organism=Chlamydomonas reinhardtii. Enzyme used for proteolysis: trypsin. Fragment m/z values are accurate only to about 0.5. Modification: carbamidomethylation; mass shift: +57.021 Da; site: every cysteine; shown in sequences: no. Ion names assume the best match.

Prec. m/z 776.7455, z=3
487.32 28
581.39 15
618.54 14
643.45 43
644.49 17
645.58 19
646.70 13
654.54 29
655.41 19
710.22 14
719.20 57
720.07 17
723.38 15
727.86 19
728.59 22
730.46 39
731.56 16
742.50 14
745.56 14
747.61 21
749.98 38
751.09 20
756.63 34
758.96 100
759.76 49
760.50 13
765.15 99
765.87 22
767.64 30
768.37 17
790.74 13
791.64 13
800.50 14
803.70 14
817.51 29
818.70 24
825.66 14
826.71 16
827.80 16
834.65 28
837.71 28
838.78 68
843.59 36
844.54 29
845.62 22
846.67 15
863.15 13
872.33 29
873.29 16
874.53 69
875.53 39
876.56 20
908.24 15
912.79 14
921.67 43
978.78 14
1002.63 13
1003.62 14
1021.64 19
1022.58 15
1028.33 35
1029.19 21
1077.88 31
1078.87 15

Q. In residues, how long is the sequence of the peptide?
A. 22 amino acid residues.

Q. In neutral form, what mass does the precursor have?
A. The value is 2327.215 Da, the product of (m/z − 1.00728) and 3.

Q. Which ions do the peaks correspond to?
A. 487.32 y4, 643.45 y6, 644.49 y6 M+1, 654.54 b12²⁺, 727.86 y14²⁺ or b13²⁺, 730.46 y7, 731.56 y7 M+1, 756.63 b14²⁺, 817.51 y8, 843.59 b16²⁺, 874.53 y9 or b8, 921.67 b18²⁺, 1002.63 b9, 1021.64 y10, 1022.58 y10 M+1, 1028.33 b20²⁺, 1077.88 b21²⁺

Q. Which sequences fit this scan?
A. KLLTAEFAQFGTFGSSGVNVVR - confident

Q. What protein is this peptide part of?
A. NTF2 domain-containing protein (CHLRE_02g092400v5, A0A2K3E1D1), residues 376 to 397.